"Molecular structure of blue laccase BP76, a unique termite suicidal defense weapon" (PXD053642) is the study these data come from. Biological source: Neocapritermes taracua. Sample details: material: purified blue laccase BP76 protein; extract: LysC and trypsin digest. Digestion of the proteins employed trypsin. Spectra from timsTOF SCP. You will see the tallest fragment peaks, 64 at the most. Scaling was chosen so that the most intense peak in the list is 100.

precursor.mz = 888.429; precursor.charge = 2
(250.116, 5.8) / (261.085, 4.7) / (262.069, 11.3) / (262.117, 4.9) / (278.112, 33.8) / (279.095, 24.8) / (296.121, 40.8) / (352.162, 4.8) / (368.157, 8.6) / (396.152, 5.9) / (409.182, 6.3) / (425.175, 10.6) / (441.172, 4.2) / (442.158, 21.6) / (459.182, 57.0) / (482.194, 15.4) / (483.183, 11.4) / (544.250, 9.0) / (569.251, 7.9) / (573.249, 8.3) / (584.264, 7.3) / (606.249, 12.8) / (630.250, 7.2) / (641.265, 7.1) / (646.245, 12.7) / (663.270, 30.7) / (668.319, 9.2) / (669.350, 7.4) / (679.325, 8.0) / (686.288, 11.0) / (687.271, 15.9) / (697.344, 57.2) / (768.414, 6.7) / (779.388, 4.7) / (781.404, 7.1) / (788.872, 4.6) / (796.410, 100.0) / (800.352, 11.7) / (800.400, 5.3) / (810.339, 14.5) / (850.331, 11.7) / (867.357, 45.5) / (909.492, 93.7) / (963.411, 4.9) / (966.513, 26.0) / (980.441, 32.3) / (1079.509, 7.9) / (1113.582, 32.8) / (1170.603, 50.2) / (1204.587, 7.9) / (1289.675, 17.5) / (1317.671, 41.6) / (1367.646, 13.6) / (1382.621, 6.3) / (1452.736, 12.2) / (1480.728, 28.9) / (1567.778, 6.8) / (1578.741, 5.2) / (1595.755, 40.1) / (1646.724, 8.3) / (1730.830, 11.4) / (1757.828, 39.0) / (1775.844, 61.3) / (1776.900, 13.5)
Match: KPDENIVLGFGFYNY, probability 99%
Calculated monoisotopic mass: 1774.8566 Da
Matched intensity: 77%
Cleavages seen: 9 of 14
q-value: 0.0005
Specificity: one end was not made by the enzyme
Marked peaks:
262.12: internal GFG
278.11: y2-H2O
279.10: y2-NH3
296.12: y2
352.16: internal FGF
368.16: internal GFY
409.18: internal GFGF
425.18: internal FYN
441.17: y3-H2O
442.16: y3-NH3
459.18: y3
482.19: internal GFYN
569.25: internal PDENI
584.26: b5
606.25: y4
646.25: y5-NH3
663.27: y5
668.32: internal PDENIV
669.35: a6
697.34: b6
768.41: a7
779.39: b7-NH3
796.41: b7
810.34: y6
850.33: y7-NH3
867.36: y7
909.49: b8
963.41: y8-NH3
966.51: b9
980.44: y8
1079.51: y9
1113.58: b10
1170.60: b11
1289.68: a12
1317.67: b12
1452.74: a13
1480.73: b13
1775.84: parent